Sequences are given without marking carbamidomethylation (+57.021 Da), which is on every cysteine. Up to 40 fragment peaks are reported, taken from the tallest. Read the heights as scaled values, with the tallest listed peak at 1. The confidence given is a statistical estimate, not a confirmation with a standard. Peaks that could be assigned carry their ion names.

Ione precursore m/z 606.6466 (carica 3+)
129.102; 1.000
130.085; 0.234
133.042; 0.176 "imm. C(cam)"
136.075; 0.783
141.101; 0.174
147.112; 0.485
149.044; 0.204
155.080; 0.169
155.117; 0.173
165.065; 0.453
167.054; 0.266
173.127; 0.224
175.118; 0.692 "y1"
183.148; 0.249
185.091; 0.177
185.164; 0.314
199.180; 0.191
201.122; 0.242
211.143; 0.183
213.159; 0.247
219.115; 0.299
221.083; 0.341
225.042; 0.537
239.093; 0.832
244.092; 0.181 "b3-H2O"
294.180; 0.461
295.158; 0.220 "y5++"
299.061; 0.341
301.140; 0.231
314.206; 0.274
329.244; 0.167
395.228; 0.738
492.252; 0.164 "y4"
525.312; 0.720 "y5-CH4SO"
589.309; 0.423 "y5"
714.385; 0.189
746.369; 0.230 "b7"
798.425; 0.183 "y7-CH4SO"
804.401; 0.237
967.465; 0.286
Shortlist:
1) SSSINKEPICLPGIM[Oxidation]R | 90%
Elemental formula: C76H132N22O25S2
Precursor error: +0.2 ppm
Share of listed intensity explained: 22%
Bond coverage: 4 of 15
Order taken from the database: S1-E7, P8-L11, G13-M15

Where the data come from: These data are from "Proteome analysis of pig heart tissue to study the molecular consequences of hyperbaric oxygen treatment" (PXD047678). The origin of the sample is Sus scrofa domesticus. Recorded for this sample: material: heart tissue (left ventricle); treatment: control (normobaric ventilation); extract: Triton X-100 soluble supernatant. Proteins were digested with trypsin. MS instrument: Q Exactive | fragmentation: HCD.